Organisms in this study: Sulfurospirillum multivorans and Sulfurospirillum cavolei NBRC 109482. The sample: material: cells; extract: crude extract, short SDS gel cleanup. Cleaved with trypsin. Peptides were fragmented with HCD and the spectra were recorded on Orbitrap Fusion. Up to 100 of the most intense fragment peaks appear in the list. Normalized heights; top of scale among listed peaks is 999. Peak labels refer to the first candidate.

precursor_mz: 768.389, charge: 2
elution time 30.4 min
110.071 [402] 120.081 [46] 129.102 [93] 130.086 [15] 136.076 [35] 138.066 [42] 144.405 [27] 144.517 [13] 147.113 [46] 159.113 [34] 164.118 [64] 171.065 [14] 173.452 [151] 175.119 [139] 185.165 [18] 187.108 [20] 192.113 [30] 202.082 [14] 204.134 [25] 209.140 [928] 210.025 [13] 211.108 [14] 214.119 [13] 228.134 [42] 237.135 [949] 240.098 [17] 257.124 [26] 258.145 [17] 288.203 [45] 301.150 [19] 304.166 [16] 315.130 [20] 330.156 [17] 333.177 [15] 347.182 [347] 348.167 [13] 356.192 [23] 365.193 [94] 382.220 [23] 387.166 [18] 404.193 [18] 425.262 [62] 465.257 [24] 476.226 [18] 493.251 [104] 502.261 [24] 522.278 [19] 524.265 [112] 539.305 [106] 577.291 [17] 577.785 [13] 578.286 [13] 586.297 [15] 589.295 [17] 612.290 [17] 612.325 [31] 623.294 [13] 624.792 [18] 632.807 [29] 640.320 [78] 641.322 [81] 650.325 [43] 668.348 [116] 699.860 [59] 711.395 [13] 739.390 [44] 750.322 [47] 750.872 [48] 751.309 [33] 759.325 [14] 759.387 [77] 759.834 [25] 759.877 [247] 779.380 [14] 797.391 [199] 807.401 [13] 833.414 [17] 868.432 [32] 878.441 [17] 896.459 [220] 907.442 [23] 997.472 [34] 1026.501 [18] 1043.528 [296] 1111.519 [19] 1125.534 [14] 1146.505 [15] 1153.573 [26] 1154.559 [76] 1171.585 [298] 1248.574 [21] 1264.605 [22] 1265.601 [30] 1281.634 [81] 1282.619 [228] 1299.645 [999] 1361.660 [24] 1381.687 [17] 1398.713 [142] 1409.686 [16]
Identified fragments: y1 = 175.119, y2 = 288.203, y3 = 425.262, y4 = 539.305, y5 = 668.348, y6 = 797.391, y7 = 896.459, y8 = 1043.528, y9 = 1171.585, y9(2+) = 586.297, y10 = 1299.645, y10(2+) = 650.325, y11 = 1398.713, y11(2+) = 699.860, b2 = 237.135, b3 = 365.193, b4 = 493.251, b5 = 640.320, b6 = 739.390, b7 = 868.432, b8 = 997.472, b9 = 1111.519, b10 = 1248.574, b10(2+) = 624.792, b11 = 1361.660, y4-17 = 522.278, y6-18 = 779.380, y7-18 = 878.441, y8-17 = 1026.501, y9-18 = 1153.573, y9-17 = 1154.559, y9-18(2+) = 577.291, y9-17(2+) = 577.785, y10-18 = 1281.634, y10-17 = 1282.619, y10-18(2+) = 641.322, y11-17 = 1381.687, b3-18 = 347.182, b3-17 = 348.167, b4-17 = 476.226, b5-17 = 623.294, a2 = 209.140, a4 = 465.257, a5 = 612.325, a6 = 711.395, p-18(2+) = 759.387, p-17(2+) = 759.877, VQ internal = 228.134, QQ internal = 257.124, VQQ internal = 356.192, QQF internal = 404.193, immonium H = 110.071, immonium F = 120.081, y9-17(2+) isotope = 578.286
Candidates:
1. HVQQFVEENHLR: near certain, 99%
Matched intensity: 84%; Backbone bonds with an ion: 11 of 11; Precursor neutral mass: 1534.763 Da